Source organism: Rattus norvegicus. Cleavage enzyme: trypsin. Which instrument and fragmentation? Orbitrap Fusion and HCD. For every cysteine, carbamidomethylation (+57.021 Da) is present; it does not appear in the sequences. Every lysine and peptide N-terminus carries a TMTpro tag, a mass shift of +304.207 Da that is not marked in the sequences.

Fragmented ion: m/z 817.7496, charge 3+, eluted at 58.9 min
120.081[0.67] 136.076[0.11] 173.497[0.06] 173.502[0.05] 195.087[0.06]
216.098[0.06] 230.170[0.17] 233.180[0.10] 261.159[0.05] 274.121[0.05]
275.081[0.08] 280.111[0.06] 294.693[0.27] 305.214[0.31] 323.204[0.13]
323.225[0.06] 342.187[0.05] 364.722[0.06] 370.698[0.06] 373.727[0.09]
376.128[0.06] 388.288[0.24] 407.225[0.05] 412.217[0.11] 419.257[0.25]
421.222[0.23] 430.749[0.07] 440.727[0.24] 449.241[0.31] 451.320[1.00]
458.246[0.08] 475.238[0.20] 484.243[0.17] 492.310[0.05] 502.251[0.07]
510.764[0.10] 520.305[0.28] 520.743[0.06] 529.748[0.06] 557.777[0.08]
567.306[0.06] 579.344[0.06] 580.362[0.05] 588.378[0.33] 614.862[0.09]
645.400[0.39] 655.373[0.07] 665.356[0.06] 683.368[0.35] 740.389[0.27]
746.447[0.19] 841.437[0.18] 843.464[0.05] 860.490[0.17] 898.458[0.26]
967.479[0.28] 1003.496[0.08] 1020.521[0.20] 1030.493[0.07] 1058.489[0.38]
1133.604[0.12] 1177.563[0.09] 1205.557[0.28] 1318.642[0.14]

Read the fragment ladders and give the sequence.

The 3+ precursor at m/z 817.7496 corresponds to a neutral mass of 2450.227 Da.

We read the y series from the C-terminus, starting from water plus a proton (19.018):
y1 451.320: +432.302 = K(+304.21)
y2 588.378: +137.058 = H
y3 645.400: +57.022 = G
y4 746.447: +101.047 = T
y5 860.490: +114.043 = N
y6 1020.521: +160.031 = C(+57.02)
y7 1133.604: +113.083 = L/I
End of the y ladder to MH+: 1317.63 = a gap, left open

b ions in order from the N-terminus, measured from a proton (1.007):
b1 419.257: +418.250 = N with the terminal +304.21
b2 520.305: +101.048 = T
b3 683.368: +163.063 = Y
b4 740.389: +57.021 = G
b5 841.437: +101.048 = T
b6 898.458: +57.021 = G
b7 1058.489: +160.031 = C(+57.02)
b8 1205.557: +147.068 = F
b9 1318.642: +113.085 = L/I

Spectrum assigned to NTYGTGCFLLCNTGHK (calc. 2450.233 Da). Caveat: nothing in these steps tells L from I.

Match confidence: 99%
Peak assignments: 120.081 [immonium F], 136.076 [immonium Y], 195.087 [int(GH)], 216.098 [int(NT)], 261.159 [int(FL)], 274.121 [int(LC)], 275.081 [int(CN)], 294.693 [y(2)^2], 305.214 [cleaved tag], 323.204 [y(3)^2], 364.722 [y(4)-18^2], 373.727 [y(4)^2], 376.128 [int(CNT)], 419.257 [b(1)], 430.749 [y(5)^2], 451.320 [y(1)], 492.310 [a(2)], 502.251 [y(6)-17^2], 510.764 [y(6)^2], 520.305 [b(2)], 567.306 [y(7)^2], 588.378 [y(2)], 645.400 [y(3)], 655.373 [a(3)], 665.356 [b(3)-18], 683.368 [b(3)], 740.389 [b(4)], 746.447 [y(4)], 841.437 [b(5)], 843.464 [y(5)-17], 860.490 [y(5)], 898.458 [b(6)], 1003.496 [y(6)-17], 1020.521 [y(6)], 1030.493 [a(7)], 1058.489 [b(7)], 1133.604 [y(7)], 1177.563 [a(8)], 1205.557 [b(8)], 1318.642 [b(9)]